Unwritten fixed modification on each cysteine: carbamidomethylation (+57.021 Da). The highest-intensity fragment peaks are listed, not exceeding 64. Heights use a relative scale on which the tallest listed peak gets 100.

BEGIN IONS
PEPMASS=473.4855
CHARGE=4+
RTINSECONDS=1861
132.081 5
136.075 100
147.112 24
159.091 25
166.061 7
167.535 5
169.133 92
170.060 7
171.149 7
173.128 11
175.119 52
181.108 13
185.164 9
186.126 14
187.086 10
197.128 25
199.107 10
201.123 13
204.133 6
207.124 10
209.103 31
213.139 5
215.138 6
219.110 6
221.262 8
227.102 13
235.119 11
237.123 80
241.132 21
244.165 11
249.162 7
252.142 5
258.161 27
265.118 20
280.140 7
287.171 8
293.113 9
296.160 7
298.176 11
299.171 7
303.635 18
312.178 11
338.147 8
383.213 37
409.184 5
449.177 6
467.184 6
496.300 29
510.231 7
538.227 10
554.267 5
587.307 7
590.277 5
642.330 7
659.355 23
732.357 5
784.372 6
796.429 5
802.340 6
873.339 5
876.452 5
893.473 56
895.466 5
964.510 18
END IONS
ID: PVTYEEAHAPHYIAHR
Est. probability: 99%
Chemical formula: C86H123N25O24; Monoisotopic mass: 1889.9173 Da; Intensity explained: 67%; Organism: Homo sapiens
Interpreted peaks: Y immonium at 136.075, a2 at 169.133, internal VT-CO at 173.128, y1 at 175.119, internal AH-CO at 181.108, b2 at 197.128, internal VT at 201.123, internal PH-CO at 207.124, internal AH at 209.103, internal PH at 235.119, internal TY-CO at 237.123, internal TY at 265.118, internal AHA at 280.140, internal YE at 293.113, b3 at 298.176, y2 at 312.178, internal EAH at 338.147, y3 at 383.213, internal EAHA at 409.184, y4 at 496.300, b5 at 590.277, y5-NH3 at 642.330, y5 at 659.355, y6 at 796.429, y7-NH3 at 876.452, y7 at 893.473, y8 at 964.510

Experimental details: The study's record names Caenorhabditis elegans and Homo sapiens. Protease: trypsin. Precursors were fragmented using HCD; instrument: Q Exactive HF.